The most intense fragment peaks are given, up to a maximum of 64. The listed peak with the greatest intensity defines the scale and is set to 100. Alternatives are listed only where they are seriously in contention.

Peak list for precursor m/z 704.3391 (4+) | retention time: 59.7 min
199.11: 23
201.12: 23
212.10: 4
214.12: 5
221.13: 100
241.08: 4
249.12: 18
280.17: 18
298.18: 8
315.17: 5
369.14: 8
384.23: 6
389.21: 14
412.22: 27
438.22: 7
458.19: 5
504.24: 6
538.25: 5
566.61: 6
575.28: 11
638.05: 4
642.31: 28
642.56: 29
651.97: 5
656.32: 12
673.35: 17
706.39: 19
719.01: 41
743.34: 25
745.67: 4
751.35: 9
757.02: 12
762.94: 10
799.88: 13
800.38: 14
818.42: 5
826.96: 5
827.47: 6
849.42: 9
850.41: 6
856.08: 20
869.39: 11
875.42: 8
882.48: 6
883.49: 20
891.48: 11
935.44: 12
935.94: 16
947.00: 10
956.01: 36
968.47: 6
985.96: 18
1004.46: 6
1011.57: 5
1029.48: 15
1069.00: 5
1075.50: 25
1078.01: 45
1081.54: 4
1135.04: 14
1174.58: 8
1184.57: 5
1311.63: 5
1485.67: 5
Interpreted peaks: 199.11: internal PT, 201.12: internal TV, 212.10: internal NP, 214.12: internal VN, 221.13: a2+, 249.12: b2+, 280.17: internal PTV-H2O, 298.18: internal PTV, 315.17: internal TVN, 389.21: y3+, 412.22: internal PTVN, 438.22: y8++, 458.19: internal PSTGD, 504.24: y4+, 538.25: y10++, 566.61: y15+++, 575.28: y5+, 642.31: y24++++, 642.56: y24++++ isotope, 656.32: y12++, 719.01: y20+++, 743.34: y13++, 757.02: y21+++, 799.88: y14++, 800.38: y7-H2O+, 849.42: y15++, 856.08: y24+++, 875.42: y8+, 935.44: y17++, 935.94: y17++ isotope, 985.96: y18++, 1004.46: y9+, 1029.48: y19++, 1069.00: y20-H2O++, 1075.50: y10+, 1078.01: y20++, 1135.04: y21++, 1174.58: y11+, 1184.57: y22++, 1311.63: y12+, 1485.67: y13+
Leading candidate: TFPTVNPSTGDVIC[Propionamide]HVAEGDKADVDR
Confidence in the match: 0.99
Modified residues: propionamide on C14
Chemical formula: C119H188N34O43S
Error: -0.6 ppm
Explained intensity: 76%
Bonds covered: 18 of 25
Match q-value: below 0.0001
Protein match: Aldehyde dehydrogenase, mitochondrial (ALDH2, P20000)
Protein's organism: Bos taurus
Measured neutral mass: 2813.327 Da
Residues the ladder does not order: T1-F2, P3-T4, G10-D11, G19-K21, V24-R26

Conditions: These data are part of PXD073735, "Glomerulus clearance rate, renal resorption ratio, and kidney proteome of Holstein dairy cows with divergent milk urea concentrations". Origin (species): Bos taurus. Conditions of this sample: strain: German Holstein; material: kidney cortex and medulla; medium: total mixed ration, 15% crude protein. The peptides result from digestion with trypsin. MS instrument: Q Exactive HF.